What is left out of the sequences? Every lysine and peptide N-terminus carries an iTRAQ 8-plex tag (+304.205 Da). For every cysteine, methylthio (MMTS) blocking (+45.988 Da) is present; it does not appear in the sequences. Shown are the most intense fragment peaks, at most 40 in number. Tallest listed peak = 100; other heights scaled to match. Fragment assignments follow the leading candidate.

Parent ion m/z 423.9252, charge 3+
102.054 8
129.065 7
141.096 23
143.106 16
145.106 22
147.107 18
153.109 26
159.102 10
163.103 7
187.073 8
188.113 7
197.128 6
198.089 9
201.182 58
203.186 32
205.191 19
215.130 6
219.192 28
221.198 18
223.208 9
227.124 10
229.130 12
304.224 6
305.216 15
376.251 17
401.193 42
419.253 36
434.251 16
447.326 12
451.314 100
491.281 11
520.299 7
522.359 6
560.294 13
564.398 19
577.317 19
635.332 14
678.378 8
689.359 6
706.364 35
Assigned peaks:
* 102.054 = imm(E)
* 376.251 = b1
* 451.314 = y1
* 520.299 = b3
* 564.398 = y2
* 577.317 = b4
* 706.364 = b5
Candidates, best first:
1) ASGGEIK | 0.98
Elemental formula: C41[13C]14H96N14[15N]2O17
Monoisotopic mass: 1268.7550 Da
Error: -0.9 ppm
Matched intensity: 28%
Bonds covered: 5 of 6
Species: Homo sapiens

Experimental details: The sample was prepared from Homo sapiens. Conditions of this sample: strain: Calu-3; material: cells. Digestion: trypsin. The experiment used TripleTOF 5600 as its mass spectrometer.